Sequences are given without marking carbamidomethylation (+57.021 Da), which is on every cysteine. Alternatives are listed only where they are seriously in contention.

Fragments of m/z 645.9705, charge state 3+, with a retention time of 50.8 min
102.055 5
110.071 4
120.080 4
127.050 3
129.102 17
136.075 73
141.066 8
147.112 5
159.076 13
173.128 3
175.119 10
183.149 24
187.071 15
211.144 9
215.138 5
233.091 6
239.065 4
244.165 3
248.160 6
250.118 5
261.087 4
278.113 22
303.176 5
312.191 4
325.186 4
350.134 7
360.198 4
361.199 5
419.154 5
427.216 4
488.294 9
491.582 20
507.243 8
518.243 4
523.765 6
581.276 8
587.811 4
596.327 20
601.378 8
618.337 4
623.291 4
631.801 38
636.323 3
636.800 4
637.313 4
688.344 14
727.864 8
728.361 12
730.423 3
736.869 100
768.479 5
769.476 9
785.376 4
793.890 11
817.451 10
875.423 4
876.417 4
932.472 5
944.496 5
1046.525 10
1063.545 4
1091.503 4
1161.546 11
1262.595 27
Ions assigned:
175.119 y1 +R
303.176 y2 +Q
488.294 y4 +GK
601.378 y5 +L
730.423 y6 +E
817.451 y7 +S
932.472 y8 +D
1046.525 y9 +N
523.765 y9²⁺
1161.546 y10 +D
581.276 y10²⁺
1262.595 y11 +T
631.801 y11²⁺
688.344 y12²⁺ +I
736.869 y13²⁺ +P
793.890 y14²⁺ +N
875.423 y15²⁺ +Y
187.071 b2 +GE
350.134 b3 +Y
623.291 y11-NH3²⁺
727.864 y13-H2O²⁺
728.361 y13-NH3²⁺
785.376 y14-NH3²⁺
159.076 a2
183.149 int(PI-CO)
211.144 int(PI)
215.138 int(IT)
250.118 int(YN-CO)
278.113 int(YN)
312.191 int(PIT)
325.186 int(NPI)
427.216 int(PITD)
102.055 imm. E
136.075 imm. Y
Plausible peptides:
1. GEYNPITDNDSELGKQR | 0.99
Theoretical neutral mass: 1934.8970 Da
Error: -3.8 ppm
Explained intensity: 73%
Bonds covered: 14 of 16
Residues the ladder does not order: G1-E2, G14-K15

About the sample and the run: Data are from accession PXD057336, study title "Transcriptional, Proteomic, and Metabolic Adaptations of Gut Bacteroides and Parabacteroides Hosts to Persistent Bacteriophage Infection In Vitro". Proteins were subjected to digestion with trypsin. Mass spectrometer: Orbitrap Exploris 480. Fragmentation method: HCD.